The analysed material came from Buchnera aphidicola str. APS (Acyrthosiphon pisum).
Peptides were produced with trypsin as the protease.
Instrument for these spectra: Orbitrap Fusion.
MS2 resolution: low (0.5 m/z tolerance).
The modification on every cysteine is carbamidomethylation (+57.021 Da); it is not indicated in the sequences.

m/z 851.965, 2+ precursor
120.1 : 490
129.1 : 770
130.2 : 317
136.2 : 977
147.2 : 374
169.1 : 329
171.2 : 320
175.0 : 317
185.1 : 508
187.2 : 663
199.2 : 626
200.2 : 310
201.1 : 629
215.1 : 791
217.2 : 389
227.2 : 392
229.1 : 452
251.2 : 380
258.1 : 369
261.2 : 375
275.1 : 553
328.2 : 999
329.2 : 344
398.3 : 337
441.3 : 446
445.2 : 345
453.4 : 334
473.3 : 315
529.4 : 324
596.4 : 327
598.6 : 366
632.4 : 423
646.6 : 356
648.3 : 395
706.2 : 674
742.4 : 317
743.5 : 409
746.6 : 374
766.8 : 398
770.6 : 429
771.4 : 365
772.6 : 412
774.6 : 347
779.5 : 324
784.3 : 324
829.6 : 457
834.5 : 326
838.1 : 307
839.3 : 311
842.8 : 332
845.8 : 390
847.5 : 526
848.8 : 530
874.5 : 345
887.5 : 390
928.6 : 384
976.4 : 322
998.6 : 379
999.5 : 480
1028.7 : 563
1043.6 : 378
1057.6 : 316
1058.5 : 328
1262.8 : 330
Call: DVIISNTITVSDLANK (prob. 99%)
PTMs: none; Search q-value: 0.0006; Order not shown by the fragments: D1-V2, S5-T7, V10-A14
Assignments:
| m/z | ion |
|---|---|
| 147.2 | y1 |
| 261.2 | y2 |
| 746.6 | y7 |
| 847.5 | y8 |
| 1262.8 | y12 |
| 215.1 | b2 |
| 328.2 | b3 |
| 441.3 | b4 |
| 743.5 | b7 |
| 129.1 | y1-H2O |
| 187.2 | a2 |
| 842.8 | p-H2O++ |